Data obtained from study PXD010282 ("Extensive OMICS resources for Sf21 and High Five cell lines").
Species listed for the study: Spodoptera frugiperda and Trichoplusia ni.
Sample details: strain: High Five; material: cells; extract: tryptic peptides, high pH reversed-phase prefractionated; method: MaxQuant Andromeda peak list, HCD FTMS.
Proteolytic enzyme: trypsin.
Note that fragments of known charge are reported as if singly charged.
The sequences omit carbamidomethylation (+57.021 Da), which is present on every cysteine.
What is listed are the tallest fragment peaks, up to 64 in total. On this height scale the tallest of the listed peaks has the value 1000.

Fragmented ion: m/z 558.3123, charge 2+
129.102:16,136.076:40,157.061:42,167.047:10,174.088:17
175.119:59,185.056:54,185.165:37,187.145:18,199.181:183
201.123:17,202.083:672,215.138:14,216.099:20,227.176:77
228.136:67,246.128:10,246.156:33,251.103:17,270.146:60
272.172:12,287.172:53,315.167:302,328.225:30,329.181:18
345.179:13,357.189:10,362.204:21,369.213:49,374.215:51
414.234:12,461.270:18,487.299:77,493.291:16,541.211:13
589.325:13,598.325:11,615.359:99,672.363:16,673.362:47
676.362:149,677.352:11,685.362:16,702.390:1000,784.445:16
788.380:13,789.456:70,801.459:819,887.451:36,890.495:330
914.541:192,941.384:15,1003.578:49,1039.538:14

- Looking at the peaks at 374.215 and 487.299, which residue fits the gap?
  gap=113.084; residue=leucine or isoleucine (L/I); residue mass=113.084

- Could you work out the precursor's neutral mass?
  Taking the proton mass 1.00728 off the m/z and then multiplying by 2 gives 1114.610 Da.

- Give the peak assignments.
  y1 +R at 175.119; y2 +A at 246.156; y3 +Q at 374.215; y4 +L at 487.299; y5 +Q at 615.359; y6 +S at 702.390; y7 +V at 801.459; y8 +I at 914.541; b2 +SN at 202.083; b3 +I at 315.167; b4 +V at 414.234; y3-17 at 357.189; y6-17 at 685.362; b2-17 at 185.056; a2 at 174.088; a3 at 287.172; internal-SQ at 216.099; internal-NI at 228.136; internal-SQL at 329.181

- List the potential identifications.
  SNIVSQLQAR
Posterior probability: 99%
Runners-up: none found

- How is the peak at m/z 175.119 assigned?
  That peak, m/z 175.119, is y1: the last residue (R), charge 1+.

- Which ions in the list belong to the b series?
  b2, b3 and b4.

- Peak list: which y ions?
  y1, y2, y3, y4, y5, y6, y7 and y8.